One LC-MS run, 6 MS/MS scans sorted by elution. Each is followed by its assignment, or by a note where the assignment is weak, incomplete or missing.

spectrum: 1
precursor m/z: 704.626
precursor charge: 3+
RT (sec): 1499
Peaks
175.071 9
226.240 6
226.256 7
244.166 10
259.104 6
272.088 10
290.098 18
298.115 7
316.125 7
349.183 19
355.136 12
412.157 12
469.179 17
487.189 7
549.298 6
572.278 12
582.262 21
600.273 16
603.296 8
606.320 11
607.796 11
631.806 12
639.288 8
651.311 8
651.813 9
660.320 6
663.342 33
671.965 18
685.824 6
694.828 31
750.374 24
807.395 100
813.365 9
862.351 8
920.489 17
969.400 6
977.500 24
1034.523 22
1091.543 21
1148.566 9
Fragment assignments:
244.17  y_2
862.35  y_14^2
969.40  y_16^2
175.07  b_2
290.10  b_3
813.37  y_14-98^2
272.09  b_3-18
671.97  p-98^3
Putative IDs:
  SSDVEM(ox)VDAEKS(ph)S(ph)AKQPK | 0.60

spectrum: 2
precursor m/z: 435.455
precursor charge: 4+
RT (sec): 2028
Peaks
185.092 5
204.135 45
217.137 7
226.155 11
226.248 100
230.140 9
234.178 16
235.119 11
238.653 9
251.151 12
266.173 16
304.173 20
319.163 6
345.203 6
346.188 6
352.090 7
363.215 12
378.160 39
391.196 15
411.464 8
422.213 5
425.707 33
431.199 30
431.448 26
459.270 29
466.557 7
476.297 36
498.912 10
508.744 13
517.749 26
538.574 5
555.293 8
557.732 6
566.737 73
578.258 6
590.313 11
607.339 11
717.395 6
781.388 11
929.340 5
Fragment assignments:
204.14  y_2
319.16  y_3
555.29  y_5
781.39  y_7
391.20  y_7^2
566.74  y_10^2
378.16  y_10^3
226.16  b_2
363.22  b_3
476.30  b_4
238.65  b_4^2
607.34  b_5
304.17  b_5^2
425.71  y_8-98^2
517.75  y_10-98^2
557.73  y_10-18^2
345.20  b_3-18
346.19  b_3-17
459.27  b_4-17
230.14  b_4-17^2
590.31  b_5-17
431.20  p-17^4
185.09  int. PS
235.12  int. PH
251.15  int. HL
352.09  int. PSS(ph)
578.26  int. PEHVD
431.45  p-17^4 iso1
Putative IDs:
  KPHLMPSS(ph)PEHVDGK | 0.98

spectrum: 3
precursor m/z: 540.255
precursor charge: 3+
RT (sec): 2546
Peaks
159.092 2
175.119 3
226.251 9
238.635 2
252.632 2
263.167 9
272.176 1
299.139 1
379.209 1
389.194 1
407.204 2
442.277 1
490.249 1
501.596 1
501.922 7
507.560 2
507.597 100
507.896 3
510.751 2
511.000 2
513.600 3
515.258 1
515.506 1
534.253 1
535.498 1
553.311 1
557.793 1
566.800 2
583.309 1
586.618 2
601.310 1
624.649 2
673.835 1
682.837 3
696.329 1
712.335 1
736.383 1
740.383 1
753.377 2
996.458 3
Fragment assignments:
175.12  y_1
263.17  y_4^2
407.20  b_3
252.63  b_4^2
601.31  b_5
557.79  y_9-98^2
682.84  y_11-98^2
389.19  b_3-18
996.46  b_8-98
673.84  b_11-98^2
379.21  a_3
507.60  p-98^3
534.25  p-18^3
Putative IDs:
  RYSPPYYS(ph)PPRR | 0.99

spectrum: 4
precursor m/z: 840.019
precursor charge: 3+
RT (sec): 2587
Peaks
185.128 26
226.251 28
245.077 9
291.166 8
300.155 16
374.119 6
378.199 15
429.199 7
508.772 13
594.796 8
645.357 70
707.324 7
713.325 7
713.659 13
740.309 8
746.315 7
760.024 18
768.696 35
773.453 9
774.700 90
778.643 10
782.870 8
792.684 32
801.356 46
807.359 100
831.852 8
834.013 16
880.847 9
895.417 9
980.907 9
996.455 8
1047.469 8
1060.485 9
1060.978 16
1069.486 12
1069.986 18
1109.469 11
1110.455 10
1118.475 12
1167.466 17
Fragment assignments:
291.17  y_3
378.20  y_4
645.36  y_7
773.45  y_8
508.77  y_10^2
594.80  y_12^2
880.85  y_16^2
980.91  y_18^2
1167.47  y_21^2
778.64  y_21^3
185.13  b_2
300.16  b_3
429.20  b_4
895.42  b_8
996.46  b_9
831.85  y_16-98^2
1118.48  y_21-98^2
807.36  p-98^3
834.01  p-18^3
245.08  int. DE
374.12  int. DEE
Putative IDs:
  AIDEESLHTS(ph)S(ph)GDNEKPAVSSGK | 0.40
  AIDEESLHT(ph)SS(ph)GDNEKPAVSSGK | 0.30
  AIDEESLHT(ph)S(ph)SGDNEKPAVSSGK | 0.25

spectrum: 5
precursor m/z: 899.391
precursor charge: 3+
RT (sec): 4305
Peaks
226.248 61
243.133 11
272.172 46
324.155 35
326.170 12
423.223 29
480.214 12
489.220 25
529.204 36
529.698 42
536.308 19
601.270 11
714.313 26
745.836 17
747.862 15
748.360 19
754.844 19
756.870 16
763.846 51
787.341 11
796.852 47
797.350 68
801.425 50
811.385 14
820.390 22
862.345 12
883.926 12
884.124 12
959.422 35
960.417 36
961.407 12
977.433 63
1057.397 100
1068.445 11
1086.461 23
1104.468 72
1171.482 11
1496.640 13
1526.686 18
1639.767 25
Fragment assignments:
272.17  y_2
1057.40  y_8
529.20  y_8^2
796.85  y_13^2
243.13  b_2
787.34  b_7
1104.47  b_10
601.27  b_11^2
714.31  b_13^2
1526.69  b_14
763.85  b_14^2
1639.77  b_15
820.39  b_15^2
959.42  y_8-98
480.21  y_8-98^2
747.86  y_13-98^2
1086.46  b_10-18
754.84  b_14-18^2
811.39  b_15-18^2
324.16  int. EPP
326.17  int. PEV
423.22  int. PPEV
536.31  int. PPEVI
748.36  y_13-98^2 iso1
797.35  y_13^2 iso1
960.42  y_8-98 iso1
Putative IDs:
  LEDKDGETSEPPEVIPDYENS(ph)PR | 0.90

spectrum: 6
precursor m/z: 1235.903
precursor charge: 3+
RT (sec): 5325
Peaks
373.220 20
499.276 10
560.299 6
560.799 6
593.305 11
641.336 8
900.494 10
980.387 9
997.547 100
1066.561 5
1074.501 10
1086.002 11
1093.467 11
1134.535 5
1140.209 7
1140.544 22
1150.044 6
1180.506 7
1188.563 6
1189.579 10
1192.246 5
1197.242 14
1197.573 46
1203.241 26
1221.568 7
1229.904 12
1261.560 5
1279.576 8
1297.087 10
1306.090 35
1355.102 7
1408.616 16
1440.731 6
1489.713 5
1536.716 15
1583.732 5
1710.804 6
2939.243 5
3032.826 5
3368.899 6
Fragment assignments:
373.22  y_3
593.31  y_5
900.49  y_8
997.55  y_9
499.28  y_9^2
1140.21  y_31^3
980.39  b_8
1093.47  b_9
1180.51  b_10
1279.58  b_11
1408.62  b_12
1536.72  b_13
1066.56  y_10-98
1140.54  y_21-18^2
1261.56  b_11-18
1306.09  b_24-98^2
1203.24  p-98^3
1229.90  p-18^3
Putative IDs:
  (ac)-MNPSEQNHLSVEKPSQTSSGPYTS(ph)PPPIGYPTR | 0.80

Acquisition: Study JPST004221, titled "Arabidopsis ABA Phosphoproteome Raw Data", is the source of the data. Sample origin: Arabidopsis thaliana. Recorded for this sample: strain: Col-0; genotype: wild type; material: root; treatment: abscisic acid (ABA); dose: 50 µM; time: 0 min; extract: phosphopeptide enrichment (HAMMOC). The proteins underwent trypsin digestion. Data were collected with HCD fragmentation on Q Exactive.